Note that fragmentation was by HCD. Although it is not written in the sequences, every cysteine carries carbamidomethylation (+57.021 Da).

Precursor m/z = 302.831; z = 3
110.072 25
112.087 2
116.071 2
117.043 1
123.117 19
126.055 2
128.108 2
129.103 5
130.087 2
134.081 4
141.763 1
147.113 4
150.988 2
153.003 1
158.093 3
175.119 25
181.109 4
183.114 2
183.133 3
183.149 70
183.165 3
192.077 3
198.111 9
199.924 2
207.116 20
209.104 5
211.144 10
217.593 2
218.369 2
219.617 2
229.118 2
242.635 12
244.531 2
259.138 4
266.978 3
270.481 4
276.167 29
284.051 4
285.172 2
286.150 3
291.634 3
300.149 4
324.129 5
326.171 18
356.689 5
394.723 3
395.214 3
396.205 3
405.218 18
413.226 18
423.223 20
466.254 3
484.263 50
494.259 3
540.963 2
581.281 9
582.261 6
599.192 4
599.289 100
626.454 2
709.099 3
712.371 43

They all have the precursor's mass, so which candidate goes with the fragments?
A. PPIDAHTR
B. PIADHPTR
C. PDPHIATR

A
Matched b and y ions stand at 13 for A, 4 for B and 3 for C.

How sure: high
Identified fragments:
599.29	y5
183.15	int. PI-CO
484.26	y4
712.37	y6
276.17	y2
175.12	y1
110.07	H immonium
423.22	b4
207.12	y3++
326.17	int. PID
413.23	y3
405.22	y7++
242.64	y4++
211.14	int. PI
581.28	y5-H2O
198.11	y3-H2O++
582.26	y5-NH3
209.10	int. AH
324.13	int. DAH
356.69	y6++
300.15	y5++
270.48	y7+++
259.14	y2-NH3
181.11	int. AH-CO
494.26	b5
395.21	y3-H2O
158.09	y1-NH3
466.25	y4-H2O
291.63	y5-NH3++
229.12	int. ID
112.09	R-NH3 immonium